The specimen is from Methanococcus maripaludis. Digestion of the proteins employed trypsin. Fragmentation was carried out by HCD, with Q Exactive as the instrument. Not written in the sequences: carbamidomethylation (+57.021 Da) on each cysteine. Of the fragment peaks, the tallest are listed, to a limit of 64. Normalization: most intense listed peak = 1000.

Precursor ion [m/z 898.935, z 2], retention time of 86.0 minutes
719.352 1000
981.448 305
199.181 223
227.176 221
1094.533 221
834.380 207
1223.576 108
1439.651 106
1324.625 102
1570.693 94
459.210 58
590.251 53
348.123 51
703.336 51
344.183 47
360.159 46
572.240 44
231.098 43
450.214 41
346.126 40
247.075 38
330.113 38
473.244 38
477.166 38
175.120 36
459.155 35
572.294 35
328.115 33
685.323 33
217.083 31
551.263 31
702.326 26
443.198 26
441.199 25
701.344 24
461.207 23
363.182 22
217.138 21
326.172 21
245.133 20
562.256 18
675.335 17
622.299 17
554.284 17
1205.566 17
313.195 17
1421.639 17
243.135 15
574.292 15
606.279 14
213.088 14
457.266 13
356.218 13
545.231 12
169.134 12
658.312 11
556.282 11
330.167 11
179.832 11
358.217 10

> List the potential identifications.
ILMDTELFDPATSGMR
Est. probability: 99%
Next best: none close

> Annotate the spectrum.
- y_1, 175.120
- a_2, 199.181
- internal DP, 213.088
- internal DT, 217.083
- internal LM-CO, 217.138
- b_2, 227.176
- internal TE, 231.098
- internal EL, 243.135
- internal LM, 245.133
- internal MD, 247.075
- internal TEL-H2O, 326.172
- internal DTE-H2O, 328.115
- internal MDT-H2O, 330.113
- internal TEL, 344.183
- internal DTE, 346.126
- internal MDT, 348.123
- b_3, 358.217
- internal LMD, 360.159
- y_3, 363.182
- y_4, 450.214
- internal DTEL, 459.210
- internal LMDT, 461.207
- b_4, 473.244
- internal MDTE, 477.166
- y_5, 551.263
- b_5-H2O, 556.282
- b_5, 574.292
- y_6, 622.299
- b_6-H2O, 685.323
- y_7-H2O, 701.344
- y_7-NH3, 702.326
- b_6, 703.336
- y_7, 719.352
- y_8, 834.380
- y_9, 981.448
- y_10, 1094.533
- y_11-H2O, 1205.566
- y_11, 1223.576
- y_12, 1324.625
- y_13-H2O, 1421.639
- y_13, 1439.651
- y_14, 1570.693

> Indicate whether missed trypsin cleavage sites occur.
No, none.